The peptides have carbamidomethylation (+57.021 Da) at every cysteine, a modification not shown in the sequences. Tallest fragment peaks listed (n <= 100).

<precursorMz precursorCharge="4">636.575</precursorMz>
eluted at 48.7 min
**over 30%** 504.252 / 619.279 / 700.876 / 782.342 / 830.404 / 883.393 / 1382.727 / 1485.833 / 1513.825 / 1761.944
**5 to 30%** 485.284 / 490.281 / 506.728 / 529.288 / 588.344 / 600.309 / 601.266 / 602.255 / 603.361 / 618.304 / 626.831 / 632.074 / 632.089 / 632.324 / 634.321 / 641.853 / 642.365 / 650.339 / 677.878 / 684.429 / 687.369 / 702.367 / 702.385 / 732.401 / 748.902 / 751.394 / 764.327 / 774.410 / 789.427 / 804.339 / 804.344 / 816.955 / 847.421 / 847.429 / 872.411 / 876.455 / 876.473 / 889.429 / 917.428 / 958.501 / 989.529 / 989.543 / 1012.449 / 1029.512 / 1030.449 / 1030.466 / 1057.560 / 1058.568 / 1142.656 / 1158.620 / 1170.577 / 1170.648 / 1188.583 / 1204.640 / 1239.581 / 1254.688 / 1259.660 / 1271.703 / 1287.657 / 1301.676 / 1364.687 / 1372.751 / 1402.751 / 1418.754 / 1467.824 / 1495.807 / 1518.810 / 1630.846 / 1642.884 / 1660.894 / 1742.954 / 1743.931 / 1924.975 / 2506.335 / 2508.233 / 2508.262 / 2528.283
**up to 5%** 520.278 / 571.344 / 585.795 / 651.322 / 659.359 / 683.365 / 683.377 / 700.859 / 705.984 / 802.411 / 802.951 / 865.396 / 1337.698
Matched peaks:
485.284 → b4
504.252 → y4
506.728 → y8-H2O²⁺
520.278 → b9-H2O²⁺
529.288 → b9²⁺
600.309 → b5
601.266 → y5-H2O
602.255 → y5-NH3
619.279 → y5
632.074 → precursor-H2O⁴⁺
632.324 → precursor-NH3⁴⁺
700.876 → b12²⁺
748.902 → b13-NH3²⁺
764.327 → y6-H2O
782.342 → y6
802.411 → a7
830.404 → b7
865.396 → y7-H2O
883.393 → y7
958.501 → b8
1012.449 → y8-H2O
1030.466 → y8
1057.560 → b9
1142.656 → a10
1170.648 → b10
1254.688 → b11-NH3
1271.703 → b11
1382.727 → b12-H2O
1485.833 → a13
1495.807 → b13-H2O
1513.825 → b13
1642.884 → b14-H2O
1660.894 → b14
1743.931 → b15-H2O
1761.944 → b15
1924.975 → b16
Putative peptide: RLNTDTEKVITEIFTYDSQNR
ID confidence: confident, 99%
Competing matches: -
Chemical formula: C109H175N31O39
Probable second peptide in the scan: AYGHNFNLLSGEIFPAR, charge 3, m/z 635.99; its peaks: y4 490.281, y5 603.361, y6 732.401, y7 789.427, b7 804.344, y8 876.455, b8 917.428, y9 989.543

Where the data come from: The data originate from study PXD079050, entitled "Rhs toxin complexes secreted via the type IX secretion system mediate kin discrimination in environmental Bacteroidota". The sample analysed here came from Chryseobacterium nematophagum. The sample: material: culture supernatant (secreted proteins); genotype: wild type; time: overnight culture; extract: TCA precipitation. Digest: trypsin. Analysis was carried out on timsTOF HT.